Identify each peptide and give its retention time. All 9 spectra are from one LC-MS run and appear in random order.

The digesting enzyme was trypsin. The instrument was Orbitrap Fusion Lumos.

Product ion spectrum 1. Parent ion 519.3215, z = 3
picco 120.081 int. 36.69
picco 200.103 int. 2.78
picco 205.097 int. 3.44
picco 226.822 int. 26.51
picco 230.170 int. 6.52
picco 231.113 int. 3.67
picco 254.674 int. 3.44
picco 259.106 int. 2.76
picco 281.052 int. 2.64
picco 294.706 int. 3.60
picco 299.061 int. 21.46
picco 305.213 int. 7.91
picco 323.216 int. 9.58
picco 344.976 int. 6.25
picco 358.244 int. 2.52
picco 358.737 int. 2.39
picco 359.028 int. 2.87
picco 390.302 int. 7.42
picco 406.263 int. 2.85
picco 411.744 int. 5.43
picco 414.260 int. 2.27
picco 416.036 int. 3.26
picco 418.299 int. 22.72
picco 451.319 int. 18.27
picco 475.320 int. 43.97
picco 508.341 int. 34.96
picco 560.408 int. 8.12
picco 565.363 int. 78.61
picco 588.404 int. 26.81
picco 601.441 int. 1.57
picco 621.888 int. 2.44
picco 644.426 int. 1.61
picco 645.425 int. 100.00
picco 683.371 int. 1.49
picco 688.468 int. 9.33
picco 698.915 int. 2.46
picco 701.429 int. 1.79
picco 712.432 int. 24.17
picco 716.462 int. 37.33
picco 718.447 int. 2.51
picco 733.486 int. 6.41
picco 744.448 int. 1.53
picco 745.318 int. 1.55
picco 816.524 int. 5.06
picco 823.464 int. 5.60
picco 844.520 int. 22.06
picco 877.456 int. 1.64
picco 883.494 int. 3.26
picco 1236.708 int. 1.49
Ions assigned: 451.319 -> y1, 508.341 -> y2, 254.674 -> y2²⁺, 565.363 -> y3, 712.432 -> y4, 418.299 -> b1, 475.320 -> b2, 588.404 -> b3, 645.425 -> b4, 716.462 -> b5, 844.520 -> b6, 823.464 -> y5-NH3, 390.302 -> a1, 560.408 -> a3, 688.468 -> a5, 816.524 -> a6, 200.103 -> int AQ, 205.097 -> int FG, 120.081 -> imm. F, 305.213 -> tag ion
Hits:
1. [TMTpro]-LGLGAQFGGK[TMTpro] [near certain, 99%]
Elution time: 70.3 minutes

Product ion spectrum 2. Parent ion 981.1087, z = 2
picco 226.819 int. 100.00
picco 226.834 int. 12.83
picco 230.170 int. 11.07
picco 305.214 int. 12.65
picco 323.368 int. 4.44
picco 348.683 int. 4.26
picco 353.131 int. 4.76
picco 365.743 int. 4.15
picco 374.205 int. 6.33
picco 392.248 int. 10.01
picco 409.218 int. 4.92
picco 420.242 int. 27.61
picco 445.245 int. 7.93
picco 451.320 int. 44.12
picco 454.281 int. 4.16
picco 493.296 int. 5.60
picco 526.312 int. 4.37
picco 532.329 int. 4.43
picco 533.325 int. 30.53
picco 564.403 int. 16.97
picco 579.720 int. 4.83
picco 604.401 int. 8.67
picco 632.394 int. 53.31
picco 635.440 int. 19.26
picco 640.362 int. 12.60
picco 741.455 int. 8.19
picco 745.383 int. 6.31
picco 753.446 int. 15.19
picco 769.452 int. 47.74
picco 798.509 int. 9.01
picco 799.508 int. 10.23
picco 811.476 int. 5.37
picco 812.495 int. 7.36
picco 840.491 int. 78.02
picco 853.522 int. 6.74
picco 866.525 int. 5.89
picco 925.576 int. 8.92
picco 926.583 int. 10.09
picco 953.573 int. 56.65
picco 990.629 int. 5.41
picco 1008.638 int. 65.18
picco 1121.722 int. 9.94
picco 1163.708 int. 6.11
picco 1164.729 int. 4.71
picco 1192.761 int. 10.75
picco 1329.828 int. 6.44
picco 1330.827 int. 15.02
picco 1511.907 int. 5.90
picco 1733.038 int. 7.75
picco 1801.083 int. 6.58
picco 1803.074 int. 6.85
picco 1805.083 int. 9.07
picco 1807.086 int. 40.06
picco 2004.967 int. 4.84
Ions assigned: 451.320 -> y1, 564.403 -> y2, 635.440 -> y3, 798.509 -> y4, 1008.638 -> y6, 1121.722 -> y7, 1192.761 -> y8, 1329.828 -> y9, 420.242 -> b1, 533.325 -> b2, 632.394 -> b3, 769.452 -> b4, 840.491 -> b5, 953.573 -> b6, 1163.708 -> b8, 392.248 -> a1, 604.401 -> a3, 741.455 -> a4, 812.495 -> a5, 925.576 -> a6, 374.205 -> int PLY, 445.245 -> int PLYA, 305.214 -> tag ion, 926.583 -> a6 M+1
Hits:
1. [TMTpro]-DLVHAIPLYAIK[TMTpro] [near certain, 99%]
Elution time: 83.7 minutes

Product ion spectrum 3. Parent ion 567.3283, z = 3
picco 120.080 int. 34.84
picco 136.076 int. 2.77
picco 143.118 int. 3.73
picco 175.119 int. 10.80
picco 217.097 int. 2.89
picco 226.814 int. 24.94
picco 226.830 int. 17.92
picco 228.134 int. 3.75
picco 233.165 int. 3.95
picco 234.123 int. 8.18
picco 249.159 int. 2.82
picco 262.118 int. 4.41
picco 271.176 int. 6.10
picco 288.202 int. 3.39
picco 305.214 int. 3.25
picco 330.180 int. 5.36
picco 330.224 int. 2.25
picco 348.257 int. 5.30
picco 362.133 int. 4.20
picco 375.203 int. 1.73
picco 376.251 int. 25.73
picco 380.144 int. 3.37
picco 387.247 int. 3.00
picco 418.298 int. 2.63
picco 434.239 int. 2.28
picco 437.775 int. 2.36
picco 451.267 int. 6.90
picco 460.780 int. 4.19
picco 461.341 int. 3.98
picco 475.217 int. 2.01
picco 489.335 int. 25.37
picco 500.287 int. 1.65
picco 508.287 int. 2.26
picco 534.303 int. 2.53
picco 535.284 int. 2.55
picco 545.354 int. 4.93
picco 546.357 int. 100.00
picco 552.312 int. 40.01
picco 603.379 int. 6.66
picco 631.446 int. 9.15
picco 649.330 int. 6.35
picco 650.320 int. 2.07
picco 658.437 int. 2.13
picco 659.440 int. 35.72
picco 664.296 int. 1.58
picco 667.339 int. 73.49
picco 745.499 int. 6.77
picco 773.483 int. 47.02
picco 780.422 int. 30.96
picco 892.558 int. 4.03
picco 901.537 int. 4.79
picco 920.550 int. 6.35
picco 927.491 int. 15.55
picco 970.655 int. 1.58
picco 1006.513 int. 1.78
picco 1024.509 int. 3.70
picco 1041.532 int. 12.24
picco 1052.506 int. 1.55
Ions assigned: 175.119 -> y1, 288.202 -> y2, 451.267 -> y3, 552.312 -> y4, 667.339 -> y5, 780.422 -> y6, 927.491 -> y7, 1041.532 -> y8, 376.251 -> b1, 489.335 -> b2, 546.357 -> b3, 659.440 -> b4, 773.483 -> b5, 920.550 -> b6, 271.176 -> y2-NH3, 434.239 -> y3-NH3, 534.303 -> y4-H2O, 535.284 -> y4-NH3, 649.330 -> y5-H2O, 650.320 -> y5-NH3, 1024.509 -> y8-NH3, 348.257 -> a1, 461.341 -> a2, 631.446 -> a4, 892.558 -> a6, 228.134 -> int IN, 234.123 -> int NF-CO, 262.118 -> int NF, 362.133 -> int DTY-H2O, 375.203 -> int INF, 380.144 -> int DTY, 120.080 -> imm. F, 136.076 -> imm. Y, 305.214 -> tag ion
Hits:
1. [TMTpro]-AIGINFIDTYIR [near certain, 99%]
Elution time: 88.5 minutes

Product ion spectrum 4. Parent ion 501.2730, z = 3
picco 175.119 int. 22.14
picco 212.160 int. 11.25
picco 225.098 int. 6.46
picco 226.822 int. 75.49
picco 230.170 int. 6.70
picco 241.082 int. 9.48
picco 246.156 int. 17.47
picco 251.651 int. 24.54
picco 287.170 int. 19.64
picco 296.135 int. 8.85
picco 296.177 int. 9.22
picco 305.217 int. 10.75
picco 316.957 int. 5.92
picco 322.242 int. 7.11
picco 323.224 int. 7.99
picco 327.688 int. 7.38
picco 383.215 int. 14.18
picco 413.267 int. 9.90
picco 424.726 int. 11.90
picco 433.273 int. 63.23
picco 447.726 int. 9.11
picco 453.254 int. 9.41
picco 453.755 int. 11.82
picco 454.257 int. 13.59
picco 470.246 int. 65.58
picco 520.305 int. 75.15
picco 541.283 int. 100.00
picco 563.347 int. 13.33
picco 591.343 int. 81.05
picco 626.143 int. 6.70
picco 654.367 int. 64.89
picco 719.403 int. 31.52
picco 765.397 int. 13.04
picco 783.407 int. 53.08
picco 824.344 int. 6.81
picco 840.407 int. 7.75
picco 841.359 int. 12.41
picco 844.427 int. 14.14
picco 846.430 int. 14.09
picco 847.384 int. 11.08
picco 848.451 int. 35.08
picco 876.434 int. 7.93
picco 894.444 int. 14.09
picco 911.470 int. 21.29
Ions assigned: 175.119 -> y1, 246.156 -> y2, 383.215 -> y3, 470.246 -> y4, 541.283 -> y5, 654.367 -> y6, 327.688 -> y6²⁺, 783.407 -> y7, 911.470 -> y8, 433.273 -> b1, 520.305 -> b2, 591.343 -> b3, 719.403 -> b4, 848.451 -> b5, 765.397 -> y7-H2O, 894.444 -> y8-NH3, 447.726 -> y8-NH3²⁺, 563.347 -> a3, 225.098 -> int SH, 296.135 -> int ASH, 305.217 -> tag ion
Hits:
1. [TMTpro]-QSAQELASHAR [near certain, 99%]
Elution time: 34.2 minutes

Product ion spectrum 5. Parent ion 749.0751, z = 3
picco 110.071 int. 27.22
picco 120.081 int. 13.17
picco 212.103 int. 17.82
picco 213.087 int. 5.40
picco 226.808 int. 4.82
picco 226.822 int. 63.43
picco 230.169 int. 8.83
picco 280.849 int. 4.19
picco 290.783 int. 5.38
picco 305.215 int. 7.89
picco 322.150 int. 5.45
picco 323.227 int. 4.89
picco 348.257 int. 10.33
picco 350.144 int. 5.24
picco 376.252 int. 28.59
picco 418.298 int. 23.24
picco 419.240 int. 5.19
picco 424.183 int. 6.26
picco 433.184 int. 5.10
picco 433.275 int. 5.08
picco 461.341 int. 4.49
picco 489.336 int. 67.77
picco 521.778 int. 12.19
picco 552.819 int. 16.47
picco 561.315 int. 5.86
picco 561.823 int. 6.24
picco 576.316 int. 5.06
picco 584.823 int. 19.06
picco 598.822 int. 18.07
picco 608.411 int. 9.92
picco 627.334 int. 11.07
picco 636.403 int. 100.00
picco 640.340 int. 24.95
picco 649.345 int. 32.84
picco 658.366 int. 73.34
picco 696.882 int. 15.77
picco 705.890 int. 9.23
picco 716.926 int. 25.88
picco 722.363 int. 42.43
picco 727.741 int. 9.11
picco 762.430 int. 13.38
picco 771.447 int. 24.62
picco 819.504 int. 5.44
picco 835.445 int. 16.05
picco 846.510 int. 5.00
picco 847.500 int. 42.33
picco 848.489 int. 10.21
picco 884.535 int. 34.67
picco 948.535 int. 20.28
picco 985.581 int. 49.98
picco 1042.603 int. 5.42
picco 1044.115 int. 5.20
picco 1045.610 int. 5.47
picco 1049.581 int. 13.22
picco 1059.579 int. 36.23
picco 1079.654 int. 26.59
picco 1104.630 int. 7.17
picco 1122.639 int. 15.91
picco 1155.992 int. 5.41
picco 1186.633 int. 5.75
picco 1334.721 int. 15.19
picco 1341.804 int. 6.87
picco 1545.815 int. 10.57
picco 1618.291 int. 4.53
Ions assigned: 722.363 -> y6, 835.445 -> y7, 948.535 -> y8, 1049.581 -> y9, 1186.633 -> y10, 376.252 -> b1, 489.336 -> b2, 636.403 -> b3, 847.500 -> b5, 1059.579 -> b7, 598.822 -> b8²⁺, 649.345 -> b9²⁺, 705.890 -> b10²⁺, 762.430 -> b11²⁺, 561.315 -> y5-CH4SO, 658.366 -> y6-CH4SO, 771.447 -> y7-CH4SO, 884.535 -> y8-CH4SO, 985.581 -> y9-CH4SO, 1122.639 -> y10-CH4SO, 584.823 -> y10-H2O²⁺, 1334.721 -> y12-CH4SO, 1545.815 -> y14-CH4SO, 640.340 -> b9-H2O²⁺, 696.882 -> b10-H2O²⁺, 348.257 -> a1, 461.341 -> a2, 608.411 -> a3, 819.504 -> a5, 727.741 -> p-CH4SO³⁺, 212.103 -> int PN, 213.087 -> int PD, 350.144 -> int PDH, 424.183 -> int PNPD, 110.071 -> imm. H, 120.081 -> imm. F, 305.215 -> tag ion
Hits:
1. [TMTpro]-AIFPNPDHTLLPGM[Oxidation]FVR [near certain, 99%]
Elution time: 81.7 minutes

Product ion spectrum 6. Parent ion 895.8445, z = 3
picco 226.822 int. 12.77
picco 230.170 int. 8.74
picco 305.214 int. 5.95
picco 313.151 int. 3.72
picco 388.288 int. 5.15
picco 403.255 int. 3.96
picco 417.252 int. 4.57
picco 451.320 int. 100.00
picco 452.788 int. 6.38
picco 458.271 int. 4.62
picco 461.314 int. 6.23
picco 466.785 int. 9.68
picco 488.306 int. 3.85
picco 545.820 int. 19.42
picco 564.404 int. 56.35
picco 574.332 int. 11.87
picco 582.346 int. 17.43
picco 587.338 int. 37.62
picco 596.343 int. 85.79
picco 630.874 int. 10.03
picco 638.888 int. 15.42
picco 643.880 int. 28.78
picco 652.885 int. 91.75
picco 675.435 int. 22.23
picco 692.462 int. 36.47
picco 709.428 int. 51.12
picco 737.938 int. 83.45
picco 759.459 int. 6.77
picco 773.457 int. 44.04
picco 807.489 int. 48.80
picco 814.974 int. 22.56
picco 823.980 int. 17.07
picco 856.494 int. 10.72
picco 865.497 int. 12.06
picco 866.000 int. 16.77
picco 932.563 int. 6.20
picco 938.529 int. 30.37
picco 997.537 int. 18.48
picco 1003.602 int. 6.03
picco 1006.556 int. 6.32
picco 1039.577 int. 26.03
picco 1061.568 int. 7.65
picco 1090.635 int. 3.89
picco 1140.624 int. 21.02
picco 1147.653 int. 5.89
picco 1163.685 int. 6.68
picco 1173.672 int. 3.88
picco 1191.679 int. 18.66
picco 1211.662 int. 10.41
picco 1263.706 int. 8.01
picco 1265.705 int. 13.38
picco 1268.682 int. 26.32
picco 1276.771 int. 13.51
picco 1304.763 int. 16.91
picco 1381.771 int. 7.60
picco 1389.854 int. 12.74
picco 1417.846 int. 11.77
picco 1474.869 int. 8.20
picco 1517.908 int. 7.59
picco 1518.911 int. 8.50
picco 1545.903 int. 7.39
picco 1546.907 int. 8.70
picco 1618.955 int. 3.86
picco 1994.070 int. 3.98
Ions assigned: 451.320 -> y1, 564.404 -> y2, 692.462 -> y3, 807.489 -> y4, 938.529 -> y5, 1039.577 -> y6, 1140.624 -> y7, 1211.662 -> y8, 1268.682 -> y9, 1381.771 -> y10, 461.314 -> b1, 417.252 -> b4²⁺, 932.563 -> b5, 466.785 -> b5²⁺, 1003.602 -> b6, 1090.635 -> b7, 545.820 -> b7²⁺, 1191.679 -> b8, 596.343 -> b8²⁺, 1304.763 -> b9, 652.885 -> b9²⁺, 1417.846 -> b10, 709.428 -> b10²⁺, 1474.869 -> b11, 737.938 -> b11²⁺, 1545.903 -> b12, 773.457 -> b12²⁺, 823.980 -> b13²⁺, 1994.070 -> b16, 997.537 -> b16²⁺, 1061.568 -> b17²⁺, 675.435 -> y3-NH3, 458.271 -> b5-NH3²⁺, 1173.672 -> b8-H2O, 587.338 -> b8-H2O²⁺, 643.880 -> b9-H2O²⁺, 814.974 -> b13-H2O²⁺, 865.497 -> b14-H2O²⁺, 1163.685 -> a8, 1276.771 -> a9, 1389.854 -> a10, 1517.908 -> a12, 305.214 -> tag ion, 866.000 -> b14-H2O²⁺ M+1, 1518.911 -> a12 M+1, 1546.907 -> b12 M+1
Hits:
1. [TMTpro]-RQPFVASTLLGATTMDQLK[TMTpro] [near certain, 99%]
Elution time: 83.0 minutes

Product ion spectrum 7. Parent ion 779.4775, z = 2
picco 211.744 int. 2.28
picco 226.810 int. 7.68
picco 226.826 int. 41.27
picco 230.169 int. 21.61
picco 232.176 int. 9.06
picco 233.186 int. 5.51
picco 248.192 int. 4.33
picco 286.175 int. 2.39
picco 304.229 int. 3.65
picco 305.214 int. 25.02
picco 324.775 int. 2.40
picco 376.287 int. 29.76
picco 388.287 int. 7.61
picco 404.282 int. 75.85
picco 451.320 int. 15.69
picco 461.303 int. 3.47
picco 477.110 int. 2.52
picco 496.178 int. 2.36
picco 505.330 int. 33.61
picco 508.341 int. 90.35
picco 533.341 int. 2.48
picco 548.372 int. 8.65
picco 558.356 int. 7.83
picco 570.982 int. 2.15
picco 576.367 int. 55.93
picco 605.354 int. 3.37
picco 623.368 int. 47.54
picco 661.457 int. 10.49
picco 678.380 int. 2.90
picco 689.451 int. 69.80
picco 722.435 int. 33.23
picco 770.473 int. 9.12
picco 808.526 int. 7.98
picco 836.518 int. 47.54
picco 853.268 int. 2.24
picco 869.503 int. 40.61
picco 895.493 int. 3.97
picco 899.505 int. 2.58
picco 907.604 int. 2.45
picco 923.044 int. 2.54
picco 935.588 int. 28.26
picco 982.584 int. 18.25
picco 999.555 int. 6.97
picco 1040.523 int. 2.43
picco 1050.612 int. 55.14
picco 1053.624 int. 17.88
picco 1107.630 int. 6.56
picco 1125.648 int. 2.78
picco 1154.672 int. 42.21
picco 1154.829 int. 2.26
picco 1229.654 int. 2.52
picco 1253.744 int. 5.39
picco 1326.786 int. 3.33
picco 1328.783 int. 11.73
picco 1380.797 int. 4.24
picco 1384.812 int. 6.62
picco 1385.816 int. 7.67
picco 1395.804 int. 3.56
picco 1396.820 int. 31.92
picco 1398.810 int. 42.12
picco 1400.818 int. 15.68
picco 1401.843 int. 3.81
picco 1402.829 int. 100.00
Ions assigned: 451.320 -> y1, 508.341 -> y2, 623.368 -> y3, 722.435 -> y4, 869.503 -> y5, 982.584 -> y6, 1053.624 -> y7, 1154.672 -> y8, 404.282 -> b1, 505.330 -> b2, 576.367 -> b3, 689.451 -> b4, 836.518 -> b5, 935.588 -> b6, 1050.612 -> b7, 1107.630 -> b8, 605.354 -> y3-H2O, 558.356 -> b3-H2O, 376.287 -> a1, 548.372 -> a3, 661.457 -> a4, 808.526 -> a5, 770.473 -> p-H2O²⁺, 286.175 -> int TAL, 305.214 -> tag ion
Hits:
1. [TMTpro]-VTALFVDGK[TMTpro] [near certain, 99%]
Elution time: 79.3 minutes

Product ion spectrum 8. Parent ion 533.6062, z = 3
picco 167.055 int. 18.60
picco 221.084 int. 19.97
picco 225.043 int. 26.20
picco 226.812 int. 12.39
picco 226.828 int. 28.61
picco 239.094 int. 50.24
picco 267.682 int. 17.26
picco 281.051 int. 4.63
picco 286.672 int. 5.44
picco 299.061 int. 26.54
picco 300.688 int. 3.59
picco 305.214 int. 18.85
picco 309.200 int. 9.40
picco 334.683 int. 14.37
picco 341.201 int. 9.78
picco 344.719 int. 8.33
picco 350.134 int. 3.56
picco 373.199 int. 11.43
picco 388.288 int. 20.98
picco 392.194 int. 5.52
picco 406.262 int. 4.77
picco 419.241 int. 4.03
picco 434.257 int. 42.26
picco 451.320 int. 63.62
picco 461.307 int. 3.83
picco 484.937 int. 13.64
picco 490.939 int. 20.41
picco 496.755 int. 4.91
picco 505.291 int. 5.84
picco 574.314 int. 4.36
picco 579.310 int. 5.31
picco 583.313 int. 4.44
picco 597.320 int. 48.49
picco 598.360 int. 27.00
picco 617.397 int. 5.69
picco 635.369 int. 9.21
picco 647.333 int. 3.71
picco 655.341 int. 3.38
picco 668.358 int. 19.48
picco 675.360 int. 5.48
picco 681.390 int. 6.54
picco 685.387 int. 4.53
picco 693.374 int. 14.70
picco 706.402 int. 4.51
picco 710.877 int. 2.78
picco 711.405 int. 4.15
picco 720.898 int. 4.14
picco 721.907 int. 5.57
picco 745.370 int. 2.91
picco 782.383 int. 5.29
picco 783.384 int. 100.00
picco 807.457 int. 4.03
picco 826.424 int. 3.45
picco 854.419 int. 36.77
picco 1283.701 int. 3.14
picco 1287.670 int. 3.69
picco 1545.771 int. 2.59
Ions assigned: 451.320 -> y1, 598.360 -> y2, 373.199 -> y3²⁺, 434.257 -> b1, 597.320 -> b2, 668.358 -> b3, 783.384 -> b4, 854.419 -> b5, 681.390 -> y3-CH4SO, 341.201 -> y3-CH4SO²⁺, 579.310 -> b2-H2O, 406.262 -> a1, 826.424 -> a5, 350.134 -> int YAD, 305.214 -> tag ion
Hits:
1. [TMTpro]-EYADAM[Oxidation]M[Oxidation]K[TMTpro] [near certain, 99%]
Elution time: 40.8 minutes

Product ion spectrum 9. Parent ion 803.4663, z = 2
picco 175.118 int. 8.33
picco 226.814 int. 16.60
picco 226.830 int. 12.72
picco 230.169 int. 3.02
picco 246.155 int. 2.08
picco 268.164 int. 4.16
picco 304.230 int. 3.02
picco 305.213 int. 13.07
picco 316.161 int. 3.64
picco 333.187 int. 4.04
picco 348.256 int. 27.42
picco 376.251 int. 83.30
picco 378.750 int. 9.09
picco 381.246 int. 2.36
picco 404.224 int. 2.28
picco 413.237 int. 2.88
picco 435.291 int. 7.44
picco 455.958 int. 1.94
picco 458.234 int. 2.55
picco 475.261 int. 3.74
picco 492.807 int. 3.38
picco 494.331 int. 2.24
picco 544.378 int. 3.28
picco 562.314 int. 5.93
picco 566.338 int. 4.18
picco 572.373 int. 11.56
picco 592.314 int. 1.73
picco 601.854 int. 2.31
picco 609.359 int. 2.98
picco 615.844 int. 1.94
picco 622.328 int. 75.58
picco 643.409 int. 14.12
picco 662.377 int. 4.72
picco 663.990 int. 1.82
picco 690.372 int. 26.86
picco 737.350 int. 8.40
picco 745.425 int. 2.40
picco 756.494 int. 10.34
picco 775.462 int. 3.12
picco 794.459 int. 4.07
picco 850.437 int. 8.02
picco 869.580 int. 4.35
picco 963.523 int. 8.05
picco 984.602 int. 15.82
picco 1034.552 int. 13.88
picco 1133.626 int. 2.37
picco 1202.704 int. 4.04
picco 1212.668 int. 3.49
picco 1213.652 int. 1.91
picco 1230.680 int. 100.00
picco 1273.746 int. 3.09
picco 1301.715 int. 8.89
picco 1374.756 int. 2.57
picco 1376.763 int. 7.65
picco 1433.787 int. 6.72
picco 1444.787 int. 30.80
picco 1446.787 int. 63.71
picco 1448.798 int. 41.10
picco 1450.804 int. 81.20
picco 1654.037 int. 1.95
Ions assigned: 175.118 -> y1, 246.155 -> y2, 333.187 -> y3, 404.224 -> y4, 475.261 -> y5, 622.328 -> y6, 737.350 -> y7, 850.437 -> y8, 963.523 -> y9, 1034.552 -> y10, 1133.626 -> y11, 1230.680 -> y12, 615.844 -> y12²⁺, 376.251 -> b1, 572.373 -> b3, 643.409 -> b4, 756.494 -> b5, 869.580 -> b6, 984.602 -> b7, 1202.704 -> b9, 1273.746 -> b10, 316.161 -> y3-NH3, 458.234 -> y5-NH3, 1212.668 -> y12-H2O, 1213.652 -> y12-NH3, 348.256 -> a1, 544.378 -> a3, 794.459 -> p-H2O²⁺, 268.164 -> int PVA, 381.246 -> int PVAL, 413.237 -> int ALLD, 494.331 -> int PVALL, 609.359 -> int PVALLD, 305.213 -> tag ion
Hits:
1. [TMTpro]-APVALLDFAASAR [near certain, 99%]
Elution time: 87.6 minutes